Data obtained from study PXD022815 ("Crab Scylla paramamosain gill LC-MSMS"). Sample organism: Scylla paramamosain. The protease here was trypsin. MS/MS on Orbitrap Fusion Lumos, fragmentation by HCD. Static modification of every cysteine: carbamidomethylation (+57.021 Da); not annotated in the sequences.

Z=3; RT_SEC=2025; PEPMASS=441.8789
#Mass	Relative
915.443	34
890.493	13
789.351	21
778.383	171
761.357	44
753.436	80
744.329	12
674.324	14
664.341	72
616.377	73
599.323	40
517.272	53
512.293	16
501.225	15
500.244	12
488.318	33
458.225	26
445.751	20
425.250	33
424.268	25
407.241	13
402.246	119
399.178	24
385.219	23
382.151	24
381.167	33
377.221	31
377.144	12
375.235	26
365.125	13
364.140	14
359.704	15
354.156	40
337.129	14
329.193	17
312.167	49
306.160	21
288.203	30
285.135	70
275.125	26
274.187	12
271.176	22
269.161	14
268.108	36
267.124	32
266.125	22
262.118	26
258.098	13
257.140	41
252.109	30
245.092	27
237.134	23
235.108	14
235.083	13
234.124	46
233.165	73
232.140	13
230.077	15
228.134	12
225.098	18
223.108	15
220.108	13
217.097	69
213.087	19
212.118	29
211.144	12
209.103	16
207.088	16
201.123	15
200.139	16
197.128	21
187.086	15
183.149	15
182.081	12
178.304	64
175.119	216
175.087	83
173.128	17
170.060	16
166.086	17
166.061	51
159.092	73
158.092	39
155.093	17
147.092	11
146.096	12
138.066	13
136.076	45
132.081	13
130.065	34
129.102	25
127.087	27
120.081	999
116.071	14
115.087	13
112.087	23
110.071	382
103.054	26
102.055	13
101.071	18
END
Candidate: FNFHNFDNLR
ID confidence: very strong
Calculated monoisotopic mass: 1322.6156 Da | Explained intensity: 58% | Bond coverage: 8 of 9 | Protein's organism: Scylla paramamosain | Residues whose order the peaks leave open: F1-N2
Identified fragments:
imm H	110.071
imm R-NH3	112.087
imm F	120.081
y1-NH3	158.092
y1	175.119
int. NL-CO	200.139
int. NL	228.134
int. DN	230.077
a2	234.124
b2-NH3	245.092
int. HN	252.109
int. FH-CO	257.140
b2	262.118
y2-NH3	271.176
int. FH	285.135
y2	288.203
int. NFD	377.144
y3-NH3	385.219
int. NFH	399.178
y3	402.246
y7(2+)	458.225
y4-NH3	500.244
y4	517.272
y5	664.341
y6-NH3	761.357
y6	778.383
b6-H2O	789.351
y7	915.443